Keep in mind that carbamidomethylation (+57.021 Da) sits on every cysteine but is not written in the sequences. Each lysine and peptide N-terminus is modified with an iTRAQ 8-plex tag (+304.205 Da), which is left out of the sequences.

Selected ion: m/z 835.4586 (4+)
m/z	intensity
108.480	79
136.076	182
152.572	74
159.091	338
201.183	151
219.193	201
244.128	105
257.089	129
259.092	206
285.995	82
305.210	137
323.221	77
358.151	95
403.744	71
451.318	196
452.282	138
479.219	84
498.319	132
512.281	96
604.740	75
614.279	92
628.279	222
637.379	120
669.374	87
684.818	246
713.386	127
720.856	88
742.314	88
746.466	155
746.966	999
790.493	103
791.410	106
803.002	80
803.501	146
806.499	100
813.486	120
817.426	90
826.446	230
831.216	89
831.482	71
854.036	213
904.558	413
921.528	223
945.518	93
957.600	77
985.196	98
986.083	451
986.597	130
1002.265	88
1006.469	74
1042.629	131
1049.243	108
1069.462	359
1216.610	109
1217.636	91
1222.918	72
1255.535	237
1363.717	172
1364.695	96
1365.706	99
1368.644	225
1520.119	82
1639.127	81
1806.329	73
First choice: SGTSW[+15.9949]DDWLYTTLPNLKVEGK
Assignment confidence: outside chance, 35%
Peak annotations: 136.076 imm Y | 159.091 imm W | 305.210 whole tag | 451.318 y1 | 498.319 y8+++ | 637.379 y3 | 746.966 y8++ | 803.501 y9++ | 831.216 p-NH3++++ | 854.036 y10++ | 904.558 y11++ | 986.083 y12++ | 1042.629 y13++ | 1069.462 b7 | 1255.535 b8 | 1368.644 b9

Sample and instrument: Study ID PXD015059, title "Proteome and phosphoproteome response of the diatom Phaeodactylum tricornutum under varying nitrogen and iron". This one is from Phaeodactylum tricornutum. Sample details: material: cells. Proteolysis was carried out with trypsin. Instrument = LTQ Orbitrap Velos.